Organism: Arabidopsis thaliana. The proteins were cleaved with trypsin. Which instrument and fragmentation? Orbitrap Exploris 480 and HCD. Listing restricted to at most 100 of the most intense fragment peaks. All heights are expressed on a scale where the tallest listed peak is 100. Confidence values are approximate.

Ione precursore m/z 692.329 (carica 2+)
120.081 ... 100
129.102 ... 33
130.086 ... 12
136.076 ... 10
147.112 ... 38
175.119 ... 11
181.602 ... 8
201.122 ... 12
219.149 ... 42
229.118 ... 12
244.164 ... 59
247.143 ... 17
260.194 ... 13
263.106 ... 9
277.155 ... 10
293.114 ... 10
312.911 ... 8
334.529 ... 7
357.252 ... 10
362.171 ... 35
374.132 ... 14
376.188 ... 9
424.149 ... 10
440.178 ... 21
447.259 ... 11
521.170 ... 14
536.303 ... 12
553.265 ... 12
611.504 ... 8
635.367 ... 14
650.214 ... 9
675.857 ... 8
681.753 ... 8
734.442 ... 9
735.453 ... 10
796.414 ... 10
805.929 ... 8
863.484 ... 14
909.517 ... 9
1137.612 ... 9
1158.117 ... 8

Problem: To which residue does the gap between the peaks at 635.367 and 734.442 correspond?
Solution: The residue matching the gap of 99.075 is valine (V), residue mass 99.068.

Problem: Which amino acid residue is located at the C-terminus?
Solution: Residue: lysine (K).

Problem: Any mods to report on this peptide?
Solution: Yes - cyclisation to pyroglutamate on the N-terminus and oxidation on M4.

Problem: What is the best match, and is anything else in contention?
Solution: [Gln->pyro-Glu]-QDFM[Oxidation]EVVEFLK (prob. 99%)

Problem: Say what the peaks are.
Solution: [(120.081, "Imm-F"), (129.102, "y1-H2O"), (130.086, "y1-NH3"), (147.112, "y1"), (260.194, "y2"), (374.132, "b3"), (376.188, "int(VEF)"), (424.149, "int(FM[Oxidation]E)"), (521.170, "b4"), (536.303, "y4"), (635.367, "y5"), (650.214, "b5"), (734.442, "y6"), (863.484, "y7")]

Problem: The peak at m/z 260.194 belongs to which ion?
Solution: mz=260.194; ion=y2; description=the last 2 residues (LK), charge 1+

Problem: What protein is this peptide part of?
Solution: ATP-dependent zinc metalloprotease FTSH 2, chloroplastic (FTSH2, O80860), residues 237 to 247; number of other genes with the same peptide: 5.

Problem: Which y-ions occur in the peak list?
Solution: y1, y2, y4, y5, y6 and y7.

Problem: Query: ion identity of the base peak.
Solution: mz=120.081; ion=Imm-F; description=the immonium ion of phenylalanine